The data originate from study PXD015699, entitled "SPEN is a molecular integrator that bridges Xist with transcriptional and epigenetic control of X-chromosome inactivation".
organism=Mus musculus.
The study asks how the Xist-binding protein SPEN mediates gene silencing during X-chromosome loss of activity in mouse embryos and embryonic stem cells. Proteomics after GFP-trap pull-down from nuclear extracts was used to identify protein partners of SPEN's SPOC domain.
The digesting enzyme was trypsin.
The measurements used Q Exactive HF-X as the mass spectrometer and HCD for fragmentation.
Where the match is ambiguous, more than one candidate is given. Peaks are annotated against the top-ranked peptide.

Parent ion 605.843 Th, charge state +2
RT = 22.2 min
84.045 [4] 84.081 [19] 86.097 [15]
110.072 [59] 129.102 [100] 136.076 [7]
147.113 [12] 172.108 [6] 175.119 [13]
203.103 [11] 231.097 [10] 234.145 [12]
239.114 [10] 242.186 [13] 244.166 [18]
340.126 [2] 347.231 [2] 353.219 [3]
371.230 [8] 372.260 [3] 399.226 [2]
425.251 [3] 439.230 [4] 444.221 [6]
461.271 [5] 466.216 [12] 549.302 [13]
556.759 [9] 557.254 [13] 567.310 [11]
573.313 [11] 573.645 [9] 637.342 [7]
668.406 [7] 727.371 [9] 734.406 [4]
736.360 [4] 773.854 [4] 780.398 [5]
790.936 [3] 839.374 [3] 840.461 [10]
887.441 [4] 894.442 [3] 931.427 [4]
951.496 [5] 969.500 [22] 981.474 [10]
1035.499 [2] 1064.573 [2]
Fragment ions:
* 147.113 = y1
* 234.145 = y2
* 347.231 = y3
* 461.271 = y4
* 727.371 = y6
* 840.461 = y7
* 969.500 = y8
* 549.302 = y9²⁺
* 242.186 = b2
* 371.230 = b3
* 1064.573 = b9
* 129.102 = y1-H2O
* 951.496 = y8-H2O
* 353.219 = b3-H2O
* 84.045 = imm E-H2O
* 84.081 = imm K-NH3
* 86.097 = imm L/I
* 110.072 = imm H
Best candidate: LKEIEHNLSK (prob. 0.99)
Formula: C53H91N15O17; Theoretical neutral mass: 1209.6717 Da; Explained intensity: 59%; Cleavages seen: 8 of 9; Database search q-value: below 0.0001; Protein match: DNA repair protein RAD50 (Rad50, P70388); Organism: Mus musculus; Neutral mass: 1209.671 Da; Order not fixed by the main ion series: E5-H6